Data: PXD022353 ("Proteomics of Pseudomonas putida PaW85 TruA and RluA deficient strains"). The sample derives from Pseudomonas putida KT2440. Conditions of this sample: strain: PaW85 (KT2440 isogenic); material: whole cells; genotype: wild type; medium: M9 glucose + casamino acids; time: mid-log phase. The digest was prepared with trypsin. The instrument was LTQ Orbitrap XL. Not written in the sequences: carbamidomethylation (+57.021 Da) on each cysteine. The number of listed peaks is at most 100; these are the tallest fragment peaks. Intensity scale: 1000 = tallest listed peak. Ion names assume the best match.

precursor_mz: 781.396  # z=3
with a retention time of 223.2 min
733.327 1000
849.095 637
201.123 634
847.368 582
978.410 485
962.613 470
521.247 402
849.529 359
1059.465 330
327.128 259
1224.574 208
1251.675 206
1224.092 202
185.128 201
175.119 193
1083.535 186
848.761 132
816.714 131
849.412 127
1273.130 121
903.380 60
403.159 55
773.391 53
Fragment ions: 175.119 y1 | 521.247 y5 | 733.327 y7 | 847.368 y8 | 978.410 y9 | 185.128 b2 | 849.529 b9 | 962.613 b10 | 1251.675 b12 | 327.128 NPD internal
Interpretation: LAGLRPAAVLCELMNPDGSMAR (probable, 90%)
Modifications: only the fixed ones
Theoretical neutral mass: 2341.1705 Da
Explained intensity: 59%
Bond coverage: 9 of 21
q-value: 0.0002
Source protein: 3,4-dihydroxy-2-butanone 4-phosphate synthase (ribB, Q88QG4)
Protein positions: 159-180
Species: Pseudomonas putida
Measured neutral mass: 2341.166 Da